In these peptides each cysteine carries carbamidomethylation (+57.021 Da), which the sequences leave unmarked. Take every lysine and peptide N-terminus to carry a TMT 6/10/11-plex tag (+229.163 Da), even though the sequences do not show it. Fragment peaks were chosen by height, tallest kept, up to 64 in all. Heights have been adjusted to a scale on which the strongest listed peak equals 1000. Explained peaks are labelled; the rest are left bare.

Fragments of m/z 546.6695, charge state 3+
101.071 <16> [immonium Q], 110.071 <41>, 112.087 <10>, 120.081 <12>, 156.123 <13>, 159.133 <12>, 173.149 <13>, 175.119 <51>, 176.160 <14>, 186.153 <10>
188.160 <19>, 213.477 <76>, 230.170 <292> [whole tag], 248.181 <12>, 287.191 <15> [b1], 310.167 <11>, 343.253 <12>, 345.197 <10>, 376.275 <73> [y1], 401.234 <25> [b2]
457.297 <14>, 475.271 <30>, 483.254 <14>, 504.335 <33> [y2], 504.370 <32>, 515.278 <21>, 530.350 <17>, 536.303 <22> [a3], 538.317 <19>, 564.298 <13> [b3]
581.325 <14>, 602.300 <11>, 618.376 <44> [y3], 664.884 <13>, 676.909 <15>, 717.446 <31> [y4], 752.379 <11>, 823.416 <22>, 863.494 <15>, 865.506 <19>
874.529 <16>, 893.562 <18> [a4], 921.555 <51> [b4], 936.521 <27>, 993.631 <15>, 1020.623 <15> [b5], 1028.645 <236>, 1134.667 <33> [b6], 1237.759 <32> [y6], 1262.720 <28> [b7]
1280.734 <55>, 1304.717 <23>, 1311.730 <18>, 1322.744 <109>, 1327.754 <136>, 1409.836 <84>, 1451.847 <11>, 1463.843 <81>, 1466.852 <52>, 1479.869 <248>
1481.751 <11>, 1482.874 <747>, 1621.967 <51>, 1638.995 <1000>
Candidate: GNYKVNQK, probability 0.90
Modifications: only the fixed ones | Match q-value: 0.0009 | Protein's organism: Homo sapiens

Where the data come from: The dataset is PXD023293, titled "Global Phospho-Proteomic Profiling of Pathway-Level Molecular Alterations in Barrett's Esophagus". Derived from Homo sapiens. Conditions of this sample: material: esophageal biopsy; multiplexed: Barrett's esophagus, paired adjacent normal and non-Barrett's control biopsies. Digestion enzyme: trypsin. The instrument used was Q Exactive HF-X. The peak lists were processed by MaxQuant, which moves fragments of known charge to their 1+ m/z.